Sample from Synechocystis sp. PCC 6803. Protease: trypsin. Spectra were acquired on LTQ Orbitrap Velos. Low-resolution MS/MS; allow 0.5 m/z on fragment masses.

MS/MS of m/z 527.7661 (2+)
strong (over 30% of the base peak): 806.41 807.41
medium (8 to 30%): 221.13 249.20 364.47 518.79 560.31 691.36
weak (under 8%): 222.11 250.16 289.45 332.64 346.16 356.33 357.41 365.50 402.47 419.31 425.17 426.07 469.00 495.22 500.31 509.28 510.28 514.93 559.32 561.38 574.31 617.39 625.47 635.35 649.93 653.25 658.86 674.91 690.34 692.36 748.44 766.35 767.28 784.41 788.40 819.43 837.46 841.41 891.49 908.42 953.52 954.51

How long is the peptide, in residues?
Length: 10 residues.

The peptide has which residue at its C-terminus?
Lysine, i.e. K.

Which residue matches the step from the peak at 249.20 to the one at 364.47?
Gap of 115.27 observed, consistent with residue mass 115.03 for aspartate (D).

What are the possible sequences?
{"TFDMSAIAAK": "high"}

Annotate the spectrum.
mz,ion
221.13,a2
249.20,b2
289.45,y3
364.47,b3
365.50,b3+i
402.47,y4
495.22,b4
518.79,precursor-H2O(2+)
560.31,y6
561.38,y6+i
653.25,b6
691.36,y7
692.36,y7+i
766.35,b7
767.28,b7+i
806.41,y8
807.41,y8+i